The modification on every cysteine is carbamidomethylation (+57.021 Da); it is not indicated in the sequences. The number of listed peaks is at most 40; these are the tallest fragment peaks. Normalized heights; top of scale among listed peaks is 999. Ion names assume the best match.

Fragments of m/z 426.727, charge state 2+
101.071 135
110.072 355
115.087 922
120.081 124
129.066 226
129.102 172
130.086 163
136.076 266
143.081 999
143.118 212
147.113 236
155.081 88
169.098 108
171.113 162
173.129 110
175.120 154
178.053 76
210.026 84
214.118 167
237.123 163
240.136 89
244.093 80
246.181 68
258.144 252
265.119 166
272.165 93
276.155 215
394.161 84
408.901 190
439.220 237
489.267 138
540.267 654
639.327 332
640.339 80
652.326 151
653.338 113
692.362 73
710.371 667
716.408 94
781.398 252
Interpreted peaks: b2 (143.081), a2 (115.087), y6 (710.371), y4 (540.267), y5 (639.327), imm Y (136.076), y7 (781.398), y2-H2O (258.144), y3 (439.220), y1 (147.113), y2 (276.155), int AV-CO (143.118), y1-H2O (129.102), b3 (214.118), int TY (265.119), y1-NH3 (130.086), int TY-CO (237.123), int AV (171.113), int TYE (394.161), y6-H2O (692.362)
First choice: AAAVTYEK - 99%
Chemical formula: C38H61N9O13
Share of listed intensity explained: 71%
Cleavages seen: 7 of 7
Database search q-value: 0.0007
Observed mass: 851.439 Da
Order not shown by the fragments: none

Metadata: Digested with trypsin. Acquisition: HCD on Q Exactive.